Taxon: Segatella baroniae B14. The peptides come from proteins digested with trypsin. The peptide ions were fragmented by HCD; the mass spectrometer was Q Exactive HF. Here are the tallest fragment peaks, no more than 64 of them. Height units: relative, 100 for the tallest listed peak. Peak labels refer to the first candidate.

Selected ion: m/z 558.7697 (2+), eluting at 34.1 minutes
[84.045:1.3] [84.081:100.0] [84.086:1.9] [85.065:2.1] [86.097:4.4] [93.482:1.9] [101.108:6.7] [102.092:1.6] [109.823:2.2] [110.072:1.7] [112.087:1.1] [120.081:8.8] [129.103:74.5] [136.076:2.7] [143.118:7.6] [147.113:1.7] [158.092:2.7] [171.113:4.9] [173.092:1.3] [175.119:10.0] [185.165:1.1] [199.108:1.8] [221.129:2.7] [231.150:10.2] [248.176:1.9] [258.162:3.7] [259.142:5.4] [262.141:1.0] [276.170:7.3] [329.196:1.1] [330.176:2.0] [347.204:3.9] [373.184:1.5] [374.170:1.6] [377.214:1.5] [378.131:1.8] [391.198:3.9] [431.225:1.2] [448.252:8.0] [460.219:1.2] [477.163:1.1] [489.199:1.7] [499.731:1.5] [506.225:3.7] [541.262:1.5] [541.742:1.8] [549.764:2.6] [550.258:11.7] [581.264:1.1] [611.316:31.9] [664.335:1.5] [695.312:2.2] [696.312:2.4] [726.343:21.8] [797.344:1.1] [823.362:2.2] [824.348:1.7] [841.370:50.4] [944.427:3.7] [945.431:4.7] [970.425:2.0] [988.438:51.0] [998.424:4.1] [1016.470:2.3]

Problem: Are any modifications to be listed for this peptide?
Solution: Modifications to report: none.

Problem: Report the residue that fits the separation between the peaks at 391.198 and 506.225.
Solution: The gap comes to 115.027. The residue that fits is aspartate (D), residue mass 115.027.

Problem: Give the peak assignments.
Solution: y1 at 175.12; y3 at 347.20; y4 at 448.25; y5 at 611.32; y6 at 726.34; y8 at 988.44; b2 at 276.17; b3 at 391.20; b4 at 506.23; b7 at 841.37; y1-NH3 at 158.09; y3-H2O at 329.20; y3-NH3 at 330.18; y4-NH3 at 431.23; y8-H2O at 970.43; b2-H2O at 258.16; b2-NH3 at 259.14; b3-H2O at 373.18; b3-NH3 at 374.17; b4-NH3 at 489.20; b7-H2O at 823.36; b7-NH3 at 824.35; a1 at 101.11; a2 at 248.18; p-H2O++ at 549.76; p-NH3++ at 550.26; internal-TA at 173.09; internal-FDD at 378.13; imm(K-NH3) at 84.08; imm(R-NH3) at 112.09; imm(F) at 120.08; imm(Y) at 136.08

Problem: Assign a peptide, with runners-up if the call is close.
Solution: {"KFDDYTATR": 0.99}

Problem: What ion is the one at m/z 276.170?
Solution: Peak at m/z 276.170, assigned b2: the first 2 residues (KF), charge 1+.